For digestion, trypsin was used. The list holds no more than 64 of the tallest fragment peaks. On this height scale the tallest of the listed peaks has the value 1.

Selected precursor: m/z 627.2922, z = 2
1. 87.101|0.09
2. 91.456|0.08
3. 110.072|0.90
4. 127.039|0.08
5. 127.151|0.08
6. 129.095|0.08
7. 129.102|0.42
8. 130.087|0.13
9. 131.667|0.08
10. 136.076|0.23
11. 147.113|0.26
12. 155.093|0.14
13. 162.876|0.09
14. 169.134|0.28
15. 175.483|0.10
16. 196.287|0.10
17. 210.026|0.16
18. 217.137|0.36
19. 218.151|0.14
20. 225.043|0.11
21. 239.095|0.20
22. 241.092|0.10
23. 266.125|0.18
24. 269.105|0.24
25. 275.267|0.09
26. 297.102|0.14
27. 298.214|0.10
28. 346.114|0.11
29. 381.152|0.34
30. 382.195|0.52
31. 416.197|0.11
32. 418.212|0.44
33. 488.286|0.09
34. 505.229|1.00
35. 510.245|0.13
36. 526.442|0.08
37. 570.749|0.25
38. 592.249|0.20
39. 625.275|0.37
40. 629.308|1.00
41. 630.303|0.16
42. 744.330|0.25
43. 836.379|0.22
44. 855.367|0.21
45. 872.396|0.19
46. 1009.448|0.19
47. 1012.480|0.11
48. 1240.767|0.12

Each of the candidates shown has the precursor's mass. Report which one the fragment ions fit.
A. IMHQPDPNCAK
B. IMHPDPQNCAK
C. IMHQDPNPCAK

C = IMHQDPNPCAK.

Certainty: 99%
Explained peaks: 629.308 [y6], 505.229 [y9++], 110.072 [immonium H], 382.195 [b3], 418.212 [y4], 129.102 [y1-H2O], 625.275 [b5], 217.137 [a2], 381.152 [int(HQD)], 147.113 [y1], 570.749 [y10++], 744.330 [y7], 269.105 [int(MH)], 836.379 [b7], 855.367 [y8-NH3], 872.396 [y8], 1009.448 [y9], 266.125 [int(HQ)], 218.151 [y2], 130.087 [y1-NH3], 510.245 [b4]